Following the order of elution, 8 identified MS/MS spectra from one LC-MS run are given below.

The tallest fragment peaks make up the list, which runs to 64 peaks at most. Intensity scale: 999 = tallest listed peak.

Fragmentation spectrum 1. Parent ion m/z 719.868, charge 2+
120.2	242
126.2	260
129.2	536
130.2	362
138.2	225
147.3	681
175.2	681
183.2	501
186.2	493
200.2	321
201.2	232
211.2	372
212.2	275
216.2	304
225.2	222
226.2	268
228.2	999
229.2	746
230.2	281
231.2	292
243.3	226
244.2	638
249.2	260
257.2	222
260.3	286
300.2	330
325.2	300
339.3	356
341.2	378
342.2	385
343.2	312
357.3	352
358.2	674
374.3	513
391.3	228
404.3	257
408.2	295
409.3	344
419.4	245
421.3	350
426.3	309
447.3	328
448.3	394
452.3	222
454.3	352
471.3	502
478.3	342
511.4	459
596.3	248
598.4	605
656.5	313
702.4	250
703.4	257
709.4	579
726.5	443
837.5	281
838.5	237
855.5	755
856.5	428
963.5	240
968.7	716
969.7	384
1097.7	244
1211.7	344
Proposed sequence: INNELEQSHNIK, 0.99
What each peak is: y(1)-H2O = 129.2, y(1) = 147.3, a(2) = 200.2, b(2)-NH3 = 211.2, b(2) = 228.2, y(2)-NH3 = 243.3, y(2) = 260.3, b(3)-NH3 = 325.2, b(3) = 342.2, y(3) = 374.3, y(7)-H2O++ = 419.4, b(4)-NH3 = 454.3, b(4) = 471.3, y(4) = 511.4, y(5) = 598.4, y(6) = 726.5, y(7)-H2O = 837.5, y(7) = 855.5, y(7) isotope = 856.5, y(8) = 968.7, y(8) isotope = 969.7, y(9) = 1097.7, y(10) = 1211.7

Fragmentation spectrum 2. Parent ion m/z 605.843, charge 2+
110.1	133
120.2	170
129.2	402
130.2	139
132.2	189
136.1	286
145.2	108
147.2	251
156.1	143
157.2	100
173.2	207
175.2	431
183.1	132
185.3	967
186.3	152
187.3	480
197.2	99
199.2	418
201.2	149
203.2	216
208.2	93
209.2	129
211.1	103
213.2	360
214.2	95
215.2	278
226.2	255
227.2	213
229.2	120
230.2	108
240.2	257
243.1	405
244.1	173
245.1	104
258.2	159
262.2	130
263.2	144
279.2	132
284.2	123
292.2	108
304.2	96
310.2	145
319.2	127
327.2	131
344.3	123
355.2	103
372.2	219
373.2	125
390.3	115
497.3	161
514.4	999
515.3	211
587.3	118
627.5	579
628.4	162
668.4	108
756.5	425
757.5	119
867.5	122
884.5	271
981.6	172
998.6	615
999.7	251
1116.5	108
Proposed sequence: LVNQELPIER, 0.99
What each peak is: y(1) = 175.2, a(2) = 185.3, b(2) = 213.2, y(2) = 304.2, b(3)-NH3 = 310.2, b(3) = 327.2, y(4) = 514.4, y(4) isotope = 515.3, y(5) = 627.5, y(5) isotope = 628.4, y(6) = 756.5, y(6) isotope = 757.5, y(7)-NH3 = 867.5, y(7) = 884.5, y(8)-NH3 = 981.6, y(8) = 998.6, y(8) isotope = 999.7

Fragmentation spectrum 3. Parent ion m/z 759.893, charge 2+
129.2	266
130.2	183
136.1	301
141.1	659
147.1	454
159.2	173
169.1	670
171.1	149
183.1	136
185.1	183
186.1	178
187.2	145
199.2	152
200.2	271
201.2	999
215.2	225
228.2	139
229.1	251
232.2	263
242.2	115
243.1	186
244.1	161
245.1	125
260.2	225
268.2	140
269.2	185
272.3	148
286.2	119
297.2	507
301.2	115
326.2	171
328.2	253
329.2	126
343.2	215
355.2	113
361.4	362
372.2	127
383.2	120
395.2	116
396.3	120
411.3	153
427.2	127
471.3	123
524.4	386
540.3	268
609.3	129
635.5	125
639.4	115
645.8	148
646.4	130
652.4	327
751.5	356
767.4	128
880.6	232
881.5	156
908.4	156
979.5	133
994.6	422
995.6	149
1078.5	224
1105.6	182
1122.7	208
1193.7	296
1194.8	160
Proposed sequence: DIPAQNEVQYTLK, 0.99
What each peak is: y(1)-H2O = 129.2, immonium Y = 136.1, y(1) = 147.1, a(2) = 201.2, b(2) = 229.1, y(2)-H2O = 242.2, y(2) = 260.2, b(3) = 326.2, y(3) = 361.4, y(4) = 524.4, b(6) = 639.4, y(5) = 652.4, y(6) = 751.5, y(7) = 880.6, y(7) isotope = 881.5, y(8) = 994.6, y(9)-NH3 = 1105.6, y(9) = 1122.7, y(10) = 1193.7, y(10) isotope = 1194.8

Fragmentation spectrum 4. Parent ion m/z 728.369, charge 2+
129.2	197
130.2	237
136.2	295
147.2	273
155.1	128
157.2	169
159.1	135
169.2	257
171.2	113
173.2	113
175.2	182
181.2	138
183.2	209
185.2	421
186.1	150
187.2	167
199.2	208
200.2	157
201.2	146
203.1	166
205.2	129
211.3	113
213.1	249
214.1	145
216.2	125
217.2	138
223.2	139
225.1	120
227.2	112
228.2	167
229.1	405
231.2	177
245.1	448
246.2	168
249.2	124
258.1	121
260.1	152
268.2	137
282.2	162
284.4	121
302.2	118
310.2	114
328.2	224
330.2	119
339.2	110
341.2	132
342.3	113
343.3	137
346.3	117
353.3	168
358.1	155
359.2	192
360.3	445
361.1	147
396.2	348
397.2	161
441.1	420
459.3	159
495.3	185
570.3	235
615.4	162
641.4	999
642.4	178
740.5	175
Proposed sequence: (+42.01)-ADETEQVPAINVK, 0.99
What each peak is: y(1) = 147.2, y(2)-H2O = 228.2, b(2) = 229.1, y(2) = 246.2, a(3) = 330.2, y(3)-NH3 = 343.3, b(3) = 358.1, y(3) = 360.3, y(3) isotope = 361.1, b(4)-H2O = 441.1, b(4) = 459.3, b(5)-H2O = 570.3, y(6) = 641.4, y(6) isotope = 642.4, y(7) = 740.5

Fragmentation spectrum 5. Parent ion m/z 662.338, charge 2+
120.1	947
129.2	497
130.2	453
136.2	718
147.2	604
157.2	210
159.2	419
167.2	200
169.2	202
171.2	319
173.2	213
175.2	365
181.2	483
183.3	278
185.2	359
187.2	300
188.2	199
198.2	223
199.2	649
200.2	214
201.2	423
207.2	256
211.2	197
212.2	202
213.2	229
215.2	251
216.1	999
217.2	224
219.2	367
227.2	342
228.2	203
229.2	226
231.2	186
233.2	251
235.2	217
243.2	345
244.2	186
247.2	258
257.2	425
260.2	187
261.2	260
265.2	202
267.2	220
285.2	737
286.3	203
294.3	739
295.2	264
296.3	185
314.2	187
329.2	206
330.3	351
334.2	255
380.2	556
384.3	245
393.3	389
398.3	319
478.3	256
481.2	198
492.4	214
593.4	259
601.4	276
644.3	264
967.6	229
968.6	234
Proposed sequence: SQNTNWTVVFK, 0.99
What each peak is: immonium F = 120.1, y(1)-H2O = 129.2, y(1) = 147.2, immonium W = 159.2, b(2)-H2O = 198.2, b(2) = 216.1, y(2) = 294.3, b(3) = 330.3, y(3) = 393.3, y(4) = 492.4, y(5) = 593.4

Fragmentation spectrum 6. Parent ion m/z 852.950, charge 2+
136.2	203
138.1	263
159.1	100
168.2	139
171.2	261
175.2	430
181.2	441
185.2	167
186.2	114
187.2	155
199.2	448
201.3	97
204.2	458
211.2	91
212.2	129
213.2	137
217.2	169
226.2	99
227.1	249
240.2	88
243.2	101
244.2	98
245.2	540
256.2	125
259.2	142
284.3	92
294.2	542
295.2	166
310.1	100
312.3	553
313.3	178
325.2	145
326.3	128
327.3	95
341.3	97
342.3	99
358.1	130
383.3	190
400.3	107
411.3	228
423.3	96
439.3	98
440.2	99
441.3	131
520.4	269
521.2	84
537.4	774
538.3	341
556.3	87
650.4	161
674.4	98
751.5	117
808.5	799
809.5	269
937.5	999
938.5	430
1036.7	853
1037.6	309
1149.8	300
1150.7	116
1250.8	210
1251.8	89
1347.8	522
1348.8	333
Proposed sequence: EDIPTLVEGTLPQHR, 0.99
What each peak is: y(1) = 175.2, a(2) = 217.2, b(2)-H2O = 227.1, b(2) = 245.2, y(2) = 312.3, b(3) = 358.1, y(3)-NH3 = 423.3, y(3) = 440.2, y(4)-NH3 = 520.4, y(4)-NH3 isotope = 521.2, y(4) = 537.4, y(4) isotope = 538.3, b(5) = 556.3, y(5) = 650.4, y(12)++ = 674.4, y(6) = 751.5, y(7) = 808.5, y(7) isotope = 809.5, y(8) = 937.5, y(8) isotope = 938.5, y(9) = 1036.7, y(9) isotope = 1037.6, y(10) = 1149.8, y(11) = 1250.8, y(11) isotope = 1251.8, y(12) = 1347.8, y(12) isotope = 1348.8

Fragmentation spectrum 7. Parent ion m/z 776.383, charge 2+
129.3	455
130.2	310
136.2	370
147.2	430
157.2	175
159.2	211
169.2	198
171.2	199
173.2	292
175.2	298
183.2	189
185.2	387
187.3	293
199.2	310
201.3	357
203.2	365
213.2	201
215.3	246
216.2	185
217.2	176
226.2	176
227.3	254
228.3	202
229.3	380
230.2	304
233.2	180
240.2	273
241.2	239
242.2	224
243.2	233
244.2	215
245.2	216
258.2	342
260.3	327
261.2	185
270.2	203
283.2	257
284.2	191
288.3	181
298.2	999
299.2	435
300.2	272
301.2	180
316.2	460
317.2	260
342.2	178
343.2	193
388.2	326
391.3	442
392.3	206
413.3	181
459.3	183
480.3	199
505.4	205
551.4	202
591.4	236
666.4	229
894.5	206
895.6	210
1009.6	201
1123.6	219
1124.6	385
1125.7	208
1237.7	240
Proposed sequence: DSILDNSTDSLMLK, 0.99
What each peak is: y(1)-H2O = 129.3, y(1) = 147.2, a(2) = 175.2, b(2) = 203.2, y(2)-NH3 = 243.2, y(2) = 260.3, a(3) = 288.3, b(3)-H2O = 298.2, b(3) = 316.2, y(3) = 391.3, y(5) = 591.4, y(8) = 894.5, y(10) = 1123.6

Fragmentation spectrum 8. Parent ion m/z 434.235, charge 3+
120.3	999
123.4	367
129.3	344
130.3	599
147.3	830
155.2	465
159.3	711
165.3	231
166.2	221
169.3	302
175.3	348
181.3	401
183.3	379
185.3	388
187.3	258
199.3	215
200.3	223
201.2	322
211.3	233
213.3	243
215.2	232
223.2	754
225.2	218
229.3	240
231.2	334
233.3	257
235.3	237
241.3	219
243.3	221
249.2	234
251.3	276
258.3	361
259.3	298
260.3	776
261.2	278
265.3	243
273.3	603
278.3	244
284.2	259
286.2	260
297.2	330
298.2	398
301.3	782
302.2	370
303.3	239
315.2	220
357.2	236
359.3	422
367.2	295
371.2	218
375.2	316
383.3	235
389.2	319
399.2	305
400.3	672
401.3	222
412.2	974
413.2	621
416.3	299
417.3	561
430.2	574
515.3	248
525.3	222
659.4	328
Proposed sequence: QADDIVNWVIK, 0.99
What each peak is: y(1) = 147.3, immonium W = 159.3, b(2) = 200.3, y(2)-NH3 = 243.3, y(2) = 260.3, b(3) = 315.2, y(3) = 359.3, b(4) = 430.2, y(5) = 659.4

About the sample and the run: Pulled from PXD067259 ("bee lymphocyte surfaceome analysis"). Organism of origin: Apis mellifera. Recorded for this sample: material: hemocytes; extract: cell-surface tryptic shaving peptides. Proteolysis was carried out with trypsin. Measured on Orbitrap Exploris 240 (HCD). Fragment m/z values are accurate only to about 0.5.